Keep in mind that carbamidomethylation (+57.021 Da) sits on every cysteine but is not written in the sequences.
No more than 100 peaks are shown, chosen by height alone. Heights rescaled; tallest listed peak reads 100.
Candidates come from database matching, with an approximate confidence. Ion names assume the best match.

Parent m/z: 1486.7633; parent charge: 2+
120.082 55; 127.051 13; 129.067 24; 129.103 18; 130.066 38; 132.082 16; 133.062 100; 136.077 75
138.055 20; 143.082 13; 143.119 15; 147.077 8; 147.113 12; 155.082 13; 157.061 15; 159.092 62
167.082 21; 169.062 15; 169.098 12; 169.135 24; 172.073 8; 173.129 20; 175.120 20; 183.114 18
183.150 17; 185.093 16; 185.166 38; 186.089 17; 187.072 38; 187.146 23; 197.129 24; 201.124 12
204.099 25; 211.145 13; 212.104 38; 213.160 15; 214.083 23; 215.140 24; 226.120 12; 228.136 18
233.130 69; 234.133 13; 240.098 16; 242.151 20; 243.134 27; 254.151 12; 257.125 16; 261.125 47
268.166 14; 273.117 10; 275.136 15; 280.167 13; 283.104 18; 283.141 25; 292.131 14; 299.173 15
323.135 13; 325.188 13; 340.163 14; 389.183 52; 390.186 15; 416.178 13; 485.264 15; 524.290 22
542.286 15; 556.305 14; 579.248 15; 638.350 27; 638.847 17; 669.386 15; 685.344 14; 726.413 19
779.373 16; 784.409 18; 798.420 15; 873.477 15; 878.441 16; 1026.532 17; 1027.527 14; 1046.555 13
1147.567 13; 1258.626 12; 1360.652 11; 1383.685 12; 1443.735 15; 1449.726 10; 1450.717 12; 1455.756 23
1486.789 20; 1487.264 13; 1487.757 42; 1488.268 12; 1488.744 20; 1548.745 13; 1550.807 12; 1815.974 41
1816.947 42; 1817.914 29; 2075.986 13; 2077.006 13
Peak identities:
- 120.082: F immonium
- 129.103: y1-H2O+
- 147.113: y1+
- 215.140: a2+
- 243.134: b2+
- 485.264: b4+
- 669.386: b6+
- 726.413: y7+
- 798.420: b7+
- 873.477: y8+
- 1026.532: b9+
- 1027.527: b9+ isotope
- 1449.726: y13+
- 1450.717: y13+ isotope
- 1548.745: y14+
- 2075.986: y19+
- 2077.006: y19+ isotope
Candidate: LEIELAEVEMPGLVSCVTEFGPSQPLK
How sure: 90%
Alternatives: none close
Modified residues: only the fixed ones
Formula: C132H214N30O43S2
Calculated mass: 2971.4922 Da
Mass error: +6.7 ppm
Matched intensity: 14%
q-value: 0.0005
From protein: Adenosylhomocysteinase 2 (SAHH2, Q9LK36)
Location: 27-53
Order not shown by the fragments: L1-E2, I3-E4, L5-A6, M10-L13, S15-E19, G21-L26

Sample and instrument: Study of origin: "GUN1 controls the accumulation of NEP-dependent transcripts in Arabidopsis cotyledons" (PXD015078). This one is from Arabidopsis thaliana. Sample conditions: strain: Col-0; genotype: wild type; material: seedlings (cotyledons); treatment: none (no lincomycin); time: 6 days after sowing; extract: soluble protein fraction. Digest: trypsin. Mass spectrometer used: Q Exactive.